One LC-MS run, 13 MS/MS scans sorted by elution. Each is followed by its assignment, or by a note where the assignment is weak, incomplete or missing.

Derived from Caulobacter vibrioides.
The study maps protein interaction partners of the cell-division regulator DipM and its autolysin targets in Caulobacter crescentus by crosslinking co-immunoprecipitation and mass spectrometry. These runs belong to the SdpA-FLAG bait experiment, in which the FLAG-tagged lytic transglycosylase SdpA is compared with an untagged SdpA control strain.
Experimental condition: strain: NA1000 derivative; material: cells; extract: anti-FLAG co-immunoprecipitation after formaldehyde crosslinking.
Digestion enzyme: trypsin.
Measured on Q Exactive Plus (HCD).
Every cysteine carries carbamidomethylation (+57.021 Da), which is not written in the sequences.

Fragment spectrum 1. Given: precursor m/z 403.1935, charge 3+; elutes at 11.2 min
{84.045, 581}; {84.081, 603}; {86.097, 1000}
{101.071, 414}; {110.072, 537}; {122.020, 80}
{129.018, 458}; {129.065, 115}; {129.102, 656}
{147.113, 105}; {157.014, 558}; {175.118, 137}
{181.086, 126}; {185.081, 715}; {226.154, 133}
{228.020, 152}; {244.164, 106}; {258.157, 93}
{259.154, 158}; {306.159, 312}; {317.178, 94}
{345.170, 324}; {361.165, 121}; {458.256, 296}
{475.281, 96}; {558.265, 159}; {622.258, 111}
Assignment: RGMIQGQDM(+15.99)R
P(correct): 55%
Alternatives: RGM(+15.99)IQGQDMR (30%)
Same sequence; the site is what is uncertain.
Species: Caulobacter vibrioides
Peak assignments under the best match:
84.045	immonium Q-NH3
86.097	immonium L/I
101.071	immonium Q
175.118	y1
258.157	y2-CH4SO
317.178	a3
345.170	b3
458.256	b4
558.265	y5-CH4SO
622.258	y5

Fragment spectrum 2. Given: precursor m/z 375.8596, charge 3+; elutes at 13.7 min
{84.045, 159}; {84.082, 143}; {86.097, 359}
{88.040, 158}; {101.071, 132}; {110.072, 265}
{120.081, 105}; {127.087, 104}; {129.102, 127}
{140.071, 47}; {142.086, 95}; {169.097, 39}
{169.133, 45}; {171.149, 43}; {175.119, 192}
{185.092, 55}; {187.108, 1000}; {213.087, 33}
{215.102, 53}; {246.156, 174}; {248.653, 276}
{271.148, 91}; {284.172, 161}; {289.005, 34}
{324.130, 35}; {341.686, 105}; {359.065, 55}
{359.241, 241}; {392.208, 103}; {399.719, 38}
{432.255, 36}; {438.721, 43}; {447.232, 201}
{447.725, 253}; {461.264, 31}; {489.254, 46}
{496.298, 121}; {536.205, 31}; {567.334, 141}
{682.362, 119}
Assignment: DVQTDAHLAR
P(correct): 99%
Alternatives: none close
Species: Caulobacter vibrioides
Peak assignments:
84.045	immonium Q-NH3
86.097	immonium L/I
88.040	a1
101.071	immonium Q
110.072	immonium H
175.119	y1
187.108	a2
215.102	b2
246.156	y2
248.653	y4++
284.172	y5++
324.130	DAH internal
341.686	y6++
359.241	y3
392.208	y7++
447.232	y8-H2O++
447.725	y8-NH3++
496.298	y4
567.334	y5
682.362	y6

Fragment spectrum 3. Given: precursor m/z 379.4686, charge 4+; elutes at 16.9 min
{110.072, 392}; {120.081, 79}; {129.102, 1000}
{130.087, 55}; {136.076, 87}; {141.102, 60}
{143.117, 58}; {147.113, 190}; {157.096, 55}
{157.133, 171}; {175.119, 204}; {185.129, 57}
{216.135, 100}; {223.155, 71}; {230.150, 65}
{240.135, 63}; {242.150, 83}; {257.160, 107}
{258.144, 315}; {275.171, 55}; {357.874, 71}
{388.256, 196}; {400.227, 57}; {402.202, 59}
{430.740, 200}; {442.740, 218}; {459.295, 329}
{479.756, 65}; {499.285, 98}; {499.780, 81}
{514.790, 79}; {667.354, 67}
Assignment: SKADQEKLGVALQK
P(correct): 90%
Alternatives: none close
Species: Caulobacter vibrioides
Peak assignments:
129.102	y1-H2O
130.087	y1-NH3
147.113	y1
216.135	b2
230.150	y4++
257.160	y2-H2O
258.144	y2-NH3
275.171	y2
388.256	y3
402.202	b4
459.295	y4
499.285	QEKL internal

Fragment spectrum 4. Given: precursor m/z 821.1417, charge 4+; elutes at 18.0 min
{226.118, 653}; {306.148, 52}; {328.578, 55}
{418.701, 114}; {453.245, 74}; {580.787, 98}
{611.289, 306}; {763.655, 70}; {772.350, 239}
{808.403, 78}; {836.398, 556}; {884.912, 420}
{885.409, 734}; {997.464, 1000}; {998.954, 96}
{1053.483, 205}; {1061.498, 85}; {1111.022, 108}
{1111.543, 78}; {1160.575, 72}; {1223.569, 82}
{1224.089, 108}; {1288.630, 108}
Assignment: GGDRPQPQPQVQPQPQPEQQGGSGWNRGDR
P(correct): 90%
Alternatives: none close
Species: Caulobacter vibrioides
Peak assignments:
226.118	PQ internal
306.148	b6++
418.701	b8++
453.245	QPQV internal
580.787	b11++
611.289	b6
772.350	y14++
808.403	a8
836.398	b8
884.912	y16++
885.409	y16++ iso1
997.464	y18++
1061.498	b10
1111.022	b20++
1160.575	b11
1223.569	y22++
1288.630	b12

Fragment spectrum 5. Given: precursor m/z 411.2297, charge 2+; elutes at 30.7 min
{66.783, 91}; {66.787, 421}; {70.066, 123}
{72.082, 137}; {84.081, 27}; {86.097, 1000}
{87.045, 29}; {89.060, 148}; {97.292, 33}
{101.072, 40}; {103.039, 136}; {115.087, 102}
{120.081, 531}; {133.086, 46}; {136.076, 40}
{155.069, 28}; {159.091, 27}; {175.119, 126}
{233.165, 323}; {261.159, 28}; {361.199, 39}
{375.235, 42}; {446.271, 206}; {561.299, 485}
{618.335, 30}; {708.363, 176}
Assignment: LFDASLR
P(correct): 99%
Alternatives: none close
Species: Caulobacter vibrioides
Peak assignments:
86.097	immonium L/I
120.081	immonium F
175.119	y1
233.165	a2
261.159	b2
375.235	y3
446.271	y4
561.299	y5
708.363	y6

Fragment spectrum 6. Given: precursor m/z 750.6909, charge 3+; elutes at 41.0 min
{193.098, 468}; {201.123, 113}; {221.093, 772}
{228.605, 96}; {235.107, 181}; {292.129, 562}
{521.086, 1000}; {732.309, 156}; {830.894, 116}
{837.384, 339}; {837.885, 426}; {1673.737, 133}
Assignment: GYALTAPLTEDGHIDEGEYAK
P(correct): 60%
Alternatives: none close
Peak assignments:
193.098	a2
201.123	y2-NH3
221.093	b2
235.107	YA internal
292.129	b3
732.309	y13++
837.384	y15++
837.885	y15++ iso1
1673.737	y15

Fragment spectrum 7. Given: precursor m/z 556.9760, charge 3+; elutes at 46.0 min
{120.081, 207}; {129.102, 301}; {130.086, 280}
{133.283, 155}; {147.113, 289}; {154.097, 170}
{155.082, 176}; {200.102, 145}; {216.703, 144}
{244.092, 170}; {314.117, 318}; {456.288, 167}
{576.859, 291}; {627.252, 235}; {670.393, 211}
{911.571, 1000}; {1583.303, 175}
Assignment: QAMADAGIPVRLDALK
P(correct): 90%
Alternatives: none close
Species: Caulobacter vibrioides
Peak assignments:
129.102	y1-H2O
130.086	y1-NH3
147.113	y1
200.102	b2
244.092	DAG internal
314.117	b3-NH3
456.288	y8++
576.859	y11++
627.252	b7-H2O
911.571	y8

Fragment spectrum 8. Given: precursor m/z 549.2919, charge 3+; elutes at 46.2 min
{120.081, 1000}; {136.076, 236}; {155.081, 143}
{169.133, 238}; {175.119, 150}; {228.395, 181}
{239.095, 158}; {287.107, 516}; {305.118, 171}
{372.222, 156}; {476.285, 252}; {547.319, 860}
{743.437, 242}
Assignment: INNEEVFGPVASTIR
P(correct): 90%
Alternatives: none close
Species: Caulobacter vibrioides
Peak assignments:
120.081	immonium F
155.081	GP internal
175.119	y1
372.222	y7++
476.285	y4
547.319	y5
743.437	y7

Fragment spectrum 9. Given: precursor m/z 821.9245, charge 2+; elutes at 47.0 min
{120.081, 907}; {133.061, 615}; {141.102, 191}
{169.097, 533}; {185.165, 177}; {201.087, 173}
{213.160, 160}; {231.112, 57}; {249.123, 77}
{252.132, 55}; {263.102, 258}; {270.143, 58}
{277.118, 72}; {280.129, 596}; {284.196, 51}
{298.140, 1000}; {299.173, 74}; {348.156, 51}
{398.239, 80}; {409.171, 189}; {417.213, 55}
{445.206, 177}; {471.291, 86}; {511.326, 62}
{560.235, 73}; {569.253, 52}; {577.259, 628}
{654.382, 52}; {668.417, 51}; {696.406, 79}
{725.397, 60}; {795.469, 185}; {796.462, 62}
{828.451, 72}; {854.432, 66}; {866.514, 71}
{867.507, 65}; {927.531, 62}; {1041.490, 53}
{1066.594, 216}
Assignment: IVLGQGGAVAAEPAEFN
P(correct): 99%
Alternatives: none close
Species: Caulobacter vibrioides
Peak assignments:
120.081	immonium F
133.061	y1
141.102	PA-CO internal
169.097	PA internal
185.165	a2
201.087	AE internal
213.160	b2
249.123	EF-CO internal
263.102	y2-NH3
277.118	EF internal
280.129	y2
298.140	AEP internal
299.173	LGQ internal
348.156	AEF internal
398.239	VLGQ internal
409.171	y3
445.206	PAEF internal
511.326	b5
560.235	y5-NH3
577.259	y5
696.406	b8
795.469	b9
866.514	b10
1066.594	b12

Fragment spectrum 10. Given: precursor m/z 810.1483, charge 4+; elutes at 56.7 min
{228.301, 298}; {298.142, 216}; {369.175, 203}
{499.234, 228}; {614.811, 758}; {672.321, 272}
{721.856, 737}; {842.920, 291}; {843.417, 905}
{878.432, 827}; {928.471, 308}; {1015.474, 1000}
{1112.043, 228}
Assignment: ERAEETVEAPAEAVAEIVDTPAMAEERPAR
P(correct): 60%
Alternatives: none close
Peak assignments:
298.142	EAP internal
369.175	EAPA internal
499.234	b9-H2O++
614.811	y11++
672.321	y12++
721.856	y13++
842.920	y15++
878.432	y16++
1015.474	b9
1112.043	y21++

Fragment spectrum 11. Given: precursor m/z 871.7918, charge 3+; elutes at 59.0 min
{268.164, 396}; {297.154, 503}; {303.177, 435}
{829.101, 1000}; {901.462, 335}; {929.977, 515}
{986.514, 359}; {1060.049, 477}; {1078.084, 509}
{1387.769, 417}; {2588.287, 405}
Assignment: GAPAVVM(+15.99)LGGDEIAAGTVTIKDLDAGR
P(correct): 90%
Alternatives: none close
Species: Caulobacter vibrioides
Peak assignments:
268.164	PAV internal
297.154	b4
303.177	y3
829.101	y25+++
901.462	y18++
929.977	y19++
986.514	y20++
1060.049	y21++
1387.769	y14

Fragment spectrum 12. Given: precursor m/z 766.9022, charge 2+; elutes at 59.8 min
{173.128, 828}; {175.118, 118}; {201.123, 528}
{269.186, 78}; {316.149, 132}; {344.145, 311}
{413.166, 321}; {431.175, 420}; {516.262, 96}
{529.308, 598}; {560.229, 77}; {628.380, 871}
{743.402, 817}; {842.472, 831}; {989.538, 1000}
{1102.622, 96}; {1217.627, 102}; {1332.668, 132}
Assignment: SIDDLFVDVPVSAR
P(correct): 99%
Alternatives: none close
Species: Caulobacter vibrioides
Peak assignments:
173.128	a2
175.118	y1
201.123	b2
316.149	b3
344.145	IDD internal
413.166	b4-H2O
431.175	b4
529.308	y5
628.380	y6
743.402	y7
842.472	y8
989.538	y9
1102.622	y10
1332.668	y12

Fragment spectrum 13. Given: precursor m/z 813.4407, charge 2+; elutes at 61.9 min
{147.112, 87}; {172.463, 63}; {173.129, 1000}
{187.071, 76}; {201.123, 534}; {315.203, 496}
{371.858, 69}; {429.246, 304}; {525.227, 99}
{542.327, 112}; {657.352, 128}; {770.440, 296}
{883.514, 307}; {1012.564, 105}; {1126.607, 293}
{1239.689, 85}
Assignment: SIEGLNEILDINPAK
P(correct): 99%
Alternatives: none close
Species: Caulobacter vibrioides
Peak assignments:
147.112	y1
173.129	a2
187.071	EG internal
201.123	b2
315.203	y3
429.246	y4
542.327	y5
657.352	y6
770.440	y7
883.514	y8
1012.564	y9
1126.607	y10
1239.689	y11